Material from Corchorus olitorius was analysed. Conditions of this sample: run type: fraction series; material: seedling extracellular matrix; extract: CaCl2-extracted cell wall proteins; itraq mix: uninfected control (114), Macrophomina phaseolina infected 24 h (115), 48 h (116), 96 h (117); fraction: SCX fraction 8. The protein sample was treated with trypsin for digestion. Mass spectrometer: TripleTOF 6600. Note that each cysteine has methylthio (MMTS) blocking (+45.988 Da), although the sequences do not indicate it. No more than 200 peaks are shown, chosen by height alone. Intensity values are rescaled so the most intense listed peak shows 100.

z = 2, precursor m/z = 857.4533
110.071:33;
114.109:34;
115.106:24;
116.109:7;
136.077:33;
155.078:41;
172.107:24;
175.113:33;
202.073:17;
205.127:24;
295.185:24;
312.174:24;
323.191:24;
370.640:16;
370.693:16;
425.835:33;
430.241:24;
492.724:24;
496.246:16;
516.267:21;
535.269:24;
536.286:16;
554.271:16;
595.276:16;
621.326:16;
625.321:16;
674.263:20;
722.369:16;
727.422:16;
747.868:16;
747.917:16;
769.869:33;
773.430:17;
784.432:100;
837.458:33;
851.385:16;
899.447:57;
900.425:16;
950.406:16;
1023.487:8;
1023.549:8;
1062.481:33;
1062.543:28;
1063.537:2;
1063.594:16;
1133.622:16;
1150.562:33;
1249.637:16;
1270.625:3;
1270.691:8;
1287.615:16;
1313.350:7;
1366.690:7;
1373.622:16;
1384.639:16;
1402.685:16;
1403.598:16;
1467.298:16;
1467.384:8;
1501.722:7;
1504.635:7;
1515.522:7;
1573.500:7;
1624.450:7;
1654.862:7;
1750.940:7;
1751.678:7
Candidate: VLVDHSIVESFAQGGR
Reliability: 0.99
Chemical formula: C75H120N22O24
Precursor mass error: +4.4 ppm
Protein's organism: Corchorus olitorius
Precursor neutral mass: 1712.892 Da
Matched peaks:
* 110.071 = immonium H
* 175.113 = y1
* 722.369 = y7
* 851.385 = y8
* 1063.594 = y10
* 1150.562 = y11
* 1270.625 = y12-NH3
* 1287.615 = y12
* 1384.639 = y13-H2O
* 1402.685 = y13
* 1501.722 = y14